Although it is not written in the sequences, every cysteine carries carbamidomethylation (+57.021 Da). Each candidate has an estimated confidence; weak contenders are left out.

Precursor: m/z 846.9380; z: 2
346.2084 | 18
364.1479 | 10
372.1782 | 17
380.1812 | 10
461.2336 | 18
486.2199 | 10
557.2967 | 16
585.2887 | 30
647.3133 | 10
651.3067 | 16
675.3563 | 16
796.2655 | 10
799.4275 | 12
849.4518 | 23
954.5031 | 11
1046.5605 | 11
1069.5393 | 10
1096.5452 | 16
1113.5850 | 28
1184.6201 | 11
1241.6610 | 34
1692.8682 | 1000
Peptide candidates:
#1 (pyro)-QGTLERPAPLWDAQK, 60%
Fragment assignments:
m/z 1692.8682: p+
m/z 346.2084: y3+
m/z 461.2336: y4+
m/z 651.3067: b6-NH3+
m/z 1046.5605: b10+
m/z 647.3133: y5+

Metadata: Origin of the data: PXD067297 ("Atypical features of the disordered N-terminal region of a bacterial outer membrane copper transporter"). Source organism: Caulobacter vibrioides NA1000. Conditions of this sample: strain: NA1000; medium: PYE. The enzyme used for digestion was trypsin. Tandem mass spectra were obtained on timsTOF Pro.